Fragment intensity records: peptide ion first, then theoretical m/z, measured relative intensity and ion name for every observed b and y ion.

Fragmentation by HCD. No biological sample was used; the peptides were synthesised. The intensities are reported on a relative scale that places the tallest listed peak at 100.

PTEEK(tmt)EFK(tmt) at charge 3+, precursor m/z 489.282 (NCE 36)
199.1077 ... 14 b2+
328.1503 ... 2 b3+
376.2757 ... 32 y1+
407.7290 ... 3 b5++
505.3260 ... 29 y4++
523.3442 ... 23 y2+
569.8472 ... 34 y5++
634.3685 ... 68 y6++
652.3867 ... 17 y3+
684.8924 ... 100 y7++

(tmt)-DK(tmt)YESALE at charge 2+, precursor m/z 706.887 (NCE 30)
148.0604 ... 4 y1+
261.1445 ... 8 y2+
345.1971 ... 14 b1+
497.7841 ... 37 b4++
541.3001 ... 45 b5++
576.8187 ... 100 b6++
633.3607 ... 77 b7++
702.4550 ... 1 b2+
865.5184 ... 1 b3+
994.5610 ... 3 b4+
1068.5775 ... 5 y7+
1081.5930 ... 3 b5+
1152.6301 ... 3 b6+

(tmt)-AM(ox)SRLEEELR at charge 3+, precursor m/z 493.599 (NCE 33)
175.1190 ... 34 y1+
288.2030 ... 100 y2+
301.2073 ... 4 b1+
346.1916 ... 7 b4++
394.7111 ... 2 y6++
402.7336 ... 1 b5++
417.2456 ... 9 y3+
448.2427 ... 5 b2+
467.2549 ... 10 b6++
516.2776 ... 10 y8++
531.7762 ... 14 b7++
535.2748 ... 2 b3+
546.2882 ... 16 y4+
589.7953 ... 1 y9++
596.2975 ... 58 b8++
652.8395 ... 9 b9++
675.3308 ... 11 y5+
788.4149 ... 8 y6+

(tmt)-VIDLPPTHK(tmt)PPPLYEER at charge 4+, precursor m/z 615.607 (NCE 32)
175.1190 ... 8 y1+
304.1616 ... 14 y2+
329.2386 ... 5 b1+
403.7058 ... 5 y6++
442.3227 ... 3 b2+
452.2322 ... 16 y7++
487.3061 ... 35 b9+++
498.9471 ... 3 y10+++
500.7585 ... 45 y8++
519.6570 ... 6 b10+++
551.8265 ... 8 b8++
557.3496 ... 100 b3+
564.9805 ... 2 y12+++
584.3588 ... 2 b12+++
596.2675 ... 3 y4+
597.3315 ... 54 y13+++
622.0535 ... 3 b13+++
635.0261 ... 20 y14+++
670.4337 ... 82 b4+
679.3875 ... 23 y9++
709.3515 ... 2 y5+
730.4555 ... 38 b9++
747.9169 ... 16 y10++
798.4408 ... 12 y11++
806.4043 ... 13 y6+
846.9672 ... 53 y12++
895.4935 ... 8 y13++
903.4570 ... 12 y7+
965.5869 ... 4 b7+
1000.5098 ... 42 y8+

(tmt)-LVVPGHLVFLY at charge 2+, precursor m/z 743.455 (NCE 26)
295.1652 ... 2 y2+
416.7657 ... 44 b6++
442.2336 ... 2 y3+
442.3227 ... 1 b2+
473.3078 ... 74 b7++
522.8420 ... 100 b8++
541.3021 ... 1 y4+
541.3911 ... 8 b3+
596.3762 ... 98 b9++
652.9182 ... 35 b10++
695.4653 ... 4 b5+
832.5242 ... 5 b6+
945.6083 ... 4 b7+
1044.6768 ... 4 b8+

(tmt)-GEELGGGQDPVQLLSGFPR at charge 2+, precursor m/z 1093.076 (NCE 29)
175.1190 ... 2 y1+
272.1717 ... 6 y2+
287.1917 ... 2 b1+
416.2343 ... 8 b2+
419.2401 ... 1 y3+
476.2616 ... 3 y4+
545.2769 ... 17 b3+
563.2936 ... 7 y5+
658.3609 ... 13 b4+
676.3777 ... 5 y6+
715.3824 ... 6 b5+
772.4039 ... 5 b6+
789.4617 ... 5 y7+
829.4253 ... 3 b7+
917.5203 ... 4 y8+
957.4839 ... 7 b8+
1072.5109 ... 91 b9+
1113.6415 ... 100 y10+
1228.6685 ... 5 y11+
1268.6320 ... 6 b11+
1356.7271 ... 2 y12+
1396.6906 ... 5 b12+
1413.7485 ... 4 y13+
1470.7699 ... 5 y14+
1509.7747 ... 4 b13+
1527.7914 ... 13 y15+
1622.8588 ... 4 b14+
1640.8755 ... 7 y16+
1709.8907 ... 2 b15+
1766.9122 ... 1 b16+
1769.9181 ... 3 y17+

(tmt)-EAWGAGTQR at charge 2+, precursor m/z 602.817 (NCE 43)
175.1190 ... 100 y1+
303.1775 ... 12 y2+
359.2128 ... 97 b1+
404.2252 ... 2 y3+
430.2499 ... 69 b2+
461.2467 ... 7 y4+
532.2838 ... 5 y5+
589.3052 ... 17 y6+
616.3292 ... 29 b3+
673.3507 ... 72 b4+
744.3878 ... 19 b5+
775.3846 ... 7 y7+
801.4092 ... 14 b6+
846.4217 ... 16 y8+

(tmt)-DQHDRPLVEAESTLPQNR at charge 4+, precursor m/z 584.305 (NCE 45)
175.1190 ... 41 y1+
257.6403 ... 12 y4++
289.1619 ... 9 y2+
345.1971 ... 22 b1+
363.1744 ... 3 b4++
364.5314 ... 2 b7+++
417.2205 ... 13 y3+
440.5684 ... 1 b9+++
441.2250 ... 10 b5++
473.2557 ... 6 b2+
489.7514 ... 3 b6++
514.2732 ... 100 y4+
546.2934 ... 22 b7++
595.8276 ... 18 b8++
610.3146 ... 4 b3+
627.3573 ... 12 y5+
660.3489 ... 51 b9++
695.8674 ... 17 b10++
725.3416 ... 16 b4+
728.4050 ... 7 y6+
760.3887 ... 14 b11++
803.9048 ... 2 b12++
815.4370 ... 8 y7+
881.4427 ... 2 b5+
944.4796 ... 2 y8+

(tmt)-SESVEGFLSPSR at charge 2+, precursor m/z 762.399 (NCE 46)
175.1190 ... 68 y1+
262.1510 ... 5 y2+
317.2022 ... 35 b1+
359.2037 ... 34 y3+
446.2448 ... 70 b2+
533.2769 ... 82 b3+
559.3198 ... 7 y5+
632.3453 ... 45 b4+
706.3882 ... 3 y6+
761.3879 ... 47 b5+
763.4097 ... 33 y7+
818.4093 ... 100 b6+
892.4523 ... 9 y8+
965.4777 ... 29 b7+
991.5208 ... 4 y9+
1078.5527 ... 15 y10+
1207.5953 ... 2 y11+

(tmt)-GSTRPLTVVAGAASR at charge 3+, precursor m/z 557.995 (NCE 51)
175.1190 ... 100 y1+
262.1510 ... 15 y2+
287.1917 ... 25 b1+
316.1899 ... 8 b4++
333.1881 ... 11 y3+
364.7163 ... 4 b5++
374.2237 ... 46 b2+
404.2252 ... 7 y4+
421.2583 ... 4 b6++
461.2467 ... 26 y5+
471.7821 ... 17 b7++
475.2714 ... 30 b3+
521.3163 ... 33 b8++
532.2838 ... 39 y6+
570.8505 ... 22 b9++
599.3568 ... 2 y12++
606.3691 ... 13 b10++
631.3522 ... 28 y7+
634.8798 ... 16 b11++
670.3984 ... 3 b12++
730.4206 ... 13 y8+
831.4683 ... 13 y9+
942.5570 ... 2 b7+
944.5524 ... 4 y10+
1041.6051 ... 13 y11+

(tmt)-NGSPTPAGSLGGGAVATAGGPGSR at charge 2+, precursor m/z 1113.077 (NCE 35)
175.1190 ... 16 y1+
262.1510 ... 1 y2+
344.2131 ... 35 b1+
401.2346 ... 34 b2+
416.2252 ... 12 y4+
473.2467 ... 11 y5+
488.2666 ... 93 b3+
530.2681 ... 17 y6+
585.3194 ... 4 b4+
601.3052 ... 18 y7+
686.3671 ... 63 b5+
702.3529 ... 14 y8+
770.3973 ... 11 y19++
773.3900 ... 22 y9+
783.4199 ... 2 b6+
854.4570 ... 17 b7+
869.4476 ... 4 y21++
872.4584 ... 12 y10+
911.4784 ... 12 b8+
943.4955 ... 6 y11+
998.5104 ... 13 b9+
1000.5170 ... 10 y12+
1057.5385 ... 17 y13+
1111.5945 ... 11 b10+
1114.5599 ... 44 y14+
1168.6160 ... 5 b11+
1225.6375 ... 4 b12+
1227.6440 ... 20 y15+
1282.6589 ... 6 b13+
1314.6760 ... 16 y16+
1353.6960 ... 14 b14+
1371.6975 ... 37 y17+
1442.7346 ... 11 y18+
1452.7644 ... 11 b15+
1523.8015 ... 8 b16+
1539.7874 ... 100 y19+
1624.8492 ... 3 b17+
1640.8351 ... 7 y20+
1695.8864 ... 3 b18+
1737.8878 ... 50 y21+
1752.9078 ... 2 b19+
1809.9292 ... 3 b20+
1824.9199 ... 6 y22+
1881.9413 ... 14 y23+

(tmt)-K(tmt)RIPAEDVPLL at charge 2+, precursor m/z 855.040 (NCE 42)
245.1860 ... 8 y2+
342.2387 ... 7 y3+
512.8552 ... 2 b5++
577.3765 ... 12 b6++
587.4281 ... 3 b1+
634.8900 ... 100 b7++
684.4242 ... 5 b8++
732.9506 ... 6 b9++
743.5292 ... 3 b2+
789.4926 ... 1 b10++
1153.7457 ... 2 b6+
1268.7727 ... 21 b7+

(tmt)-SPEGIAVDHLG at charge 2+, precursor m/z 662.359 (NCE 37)
189.1234 ... 2 y2+
317.2022 ... 13 b1+
326.1823 ... 8 y3+
441.2092 ... 3 y4+
540.2776 ... 1 y5+
543.2976 ... 8 b3+
568.3009 ... 15 b9++
600.3190 ... 26 b4+
611.3148 ... 2 y6+
624.8429 ... 2 b10++
713.4031 ... 33 b5+
781.4203 ... 1 y8+
784.4402 ... 43 b6+
883.5087 ... 19 b7+
998.5356 ... 100 b8+
1007.5156 ... 1 y10+
1135.5945 ... 2 b9+

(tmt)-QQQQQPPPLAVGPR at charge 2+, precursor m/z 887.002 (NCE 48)
175.1190 ... 18 y1+
272.1717 ... 10 y2+
329.1932 ... 16 y3+
358.2288 ... 100 b1+
428.2616 ... 10 y4+
486.2874 ... 57 b2+
499.2987 ... 8 y5+
612.3828 ... 3 y6+
614.3459 ... 40 b3+
709.4355 ... 9 y7+
742.4045 ... 23 b4+
806.4883 ... 9 y8+
870.4631 ... 14 b5+
903.5411 ... 22 y9+
1031.5996 ... 2 y10+
1159.6582 ... 1 y11+